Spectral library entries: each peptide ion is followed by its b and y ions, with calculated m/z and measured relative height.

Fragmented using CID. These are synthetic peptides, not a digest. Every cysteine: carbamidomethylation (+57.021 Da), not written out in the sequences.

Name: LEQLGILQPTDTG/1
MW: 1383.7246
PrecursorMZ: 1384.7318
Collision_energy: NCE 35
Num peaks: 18
393.162 1 y4
484.277 2 b4
490.214 13 y5
541.298 2 b5
618.273 16 y6
654.382 17 b6
731.357 10 y7
767.466 23 b7
844.441 2 y8
895.525 100 b8
901.463 10 y9
992.578 2 b9
1014.547 7 y10
1093.625 6 b10
1142.605 8 y11
1208.652 13 b11
1271.648 1 y12
1309.700 32 b12

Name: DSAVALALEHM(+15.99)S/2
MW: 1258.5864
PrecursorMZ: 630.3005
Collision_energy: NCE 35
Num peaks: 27
203.066 3 b2
253.085 20 y2
274.103 15 b3
352.158 1 y6^2
373.172 32 b4
390.144 62 y3
408.700 1 y7^2
444.209 31 b5
444.218 31 y8^2
493.752 4 y9^2
504.261 22 b10^2
519.187 64 y4
529.271 18 y10^2
557.293 62 b6
577.779 43 b11^2
628.330 1 b7
632.271 1 y5
703.308 95 y6
741.414 65 b8
816.392 59 y7
870.457 60 b9
887.429 100 y8
986.498 15 y9
1007.516 63 b10
1057.535 4 y10
1144.567 1 y11
1154.551 1 b11

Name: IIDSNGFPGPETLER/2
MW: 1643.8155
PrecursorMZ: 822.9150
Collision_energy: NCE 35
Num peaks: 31
304.162 1 y2
342.202 1 b3
417.246 1 y3
429.234 1 b4
449.735 1 y8^2
518.293 3 y4
523.269 1 y9^2
543.277 2 b5
551.780 1 y10^2
600.299 2 b6
608.801 1 y11^2
652.318 1 y12^2
709.831 4 y13^2
744.389 2 y6
747.367 28 b7
766.373 1 y14^2
801.410 4 y7
844.420 1 b8
898.463 100 y8
901.441 2 b9
998.494 1 b10
1045.531 5 y9
1102.553 7 y10
1127.537 2 b11
1216.596 2 y11
1228.584 1 b12
1303.628 1 y12
1341.668 1 b13
1418.655 2 y13
1470.711 1 b14
1531.739 1 y14

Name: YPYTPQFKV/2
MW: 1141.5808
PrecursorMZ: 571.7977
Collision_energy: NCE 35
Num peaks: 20
246.181 5 y2
261.123 17 b2
261.158 17 y4^2
309.684 4 y5^2
360.208 1 y6^2
393.250 5 y3
424.187 11 b3
441.740 5 y7^2
490.266 100 y8^2
513.258 4 b8^2
521.308 1 y4
525.234 17 b4
618.361 48 y5
622.287 1 b5
719.409 31 y6
750.346 12 b6
882.472 51 y7
897.414 24 b7
979.525 9 y8
1025.509 5 b8

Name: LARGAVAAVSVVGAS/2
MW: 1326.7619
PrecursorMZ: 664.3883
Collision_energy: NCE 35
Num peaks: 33
234.108 1 y3
320.200 1 b7^2
333.177 16 y4
341.230 4 b3
355.719 1 b8^2
398.251 1 b4
405.253 3 b9^2
432.245 5 y5
448.769 5 b10^2
469.288 11 b5
498.303 35 b11^2
519.277 32 y6
547.838 40 b12^2
568.357 18 b6
572.328 2 y13^2
576.348 100 b13^2
611.867 55 b14^2
618.346 8 y7
639.394 8 b7
689.383 4 y8
710.431 15 b8
760.420 6 y9
809.499 62 b9
859.488 2 y10
896.531 11 b10
930.525 1 y11
987.547 1 y12
995.600 55 b11
1094.668 21 b12
1143.648 1 y13
1151.690 5 b13
1214.685 1 y14
1222.727 1 b14